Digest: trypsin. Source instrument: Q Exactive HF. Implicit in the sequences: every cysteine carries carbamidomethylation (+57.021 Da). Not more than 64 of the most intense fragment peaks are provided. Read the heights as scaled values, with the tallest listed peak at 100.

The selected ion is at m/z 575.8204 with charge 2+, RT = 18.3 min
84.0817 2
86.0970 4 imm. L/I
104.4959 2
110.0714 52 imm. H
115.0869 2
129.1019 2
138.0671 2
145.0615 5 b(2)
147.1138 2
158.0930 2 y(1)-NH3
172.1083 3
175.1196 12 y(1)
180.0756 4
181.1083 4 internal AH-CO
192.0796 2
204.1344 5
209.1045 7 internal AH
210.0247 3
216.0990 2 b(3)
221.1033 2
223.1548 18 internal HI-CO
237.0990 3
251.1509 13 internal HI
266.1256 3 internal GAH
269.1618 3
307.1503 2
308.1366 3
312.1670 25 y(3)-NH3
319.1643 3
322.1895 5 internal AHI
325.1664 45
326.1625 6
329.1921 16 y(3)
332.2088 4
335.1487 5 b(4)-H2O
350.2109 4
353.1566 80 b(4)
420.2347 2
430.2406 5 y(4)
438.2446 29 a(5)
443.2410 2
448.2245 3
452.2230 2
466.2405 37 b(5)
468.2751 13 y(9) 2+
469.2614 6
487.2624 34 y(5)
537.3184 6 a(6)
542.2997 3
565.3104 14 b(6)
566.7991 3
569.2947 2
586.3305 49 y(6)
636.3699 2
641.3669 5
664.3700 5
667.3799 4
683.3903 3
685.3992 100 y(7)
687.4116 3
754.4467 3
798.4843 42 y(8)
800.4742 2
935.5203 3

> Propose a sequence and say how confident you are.
SGAHIVVGTPGR
Posterior probability: 0.99

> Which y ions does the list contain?
y1, y3, y4, y5, y6, y7, y8 and y9.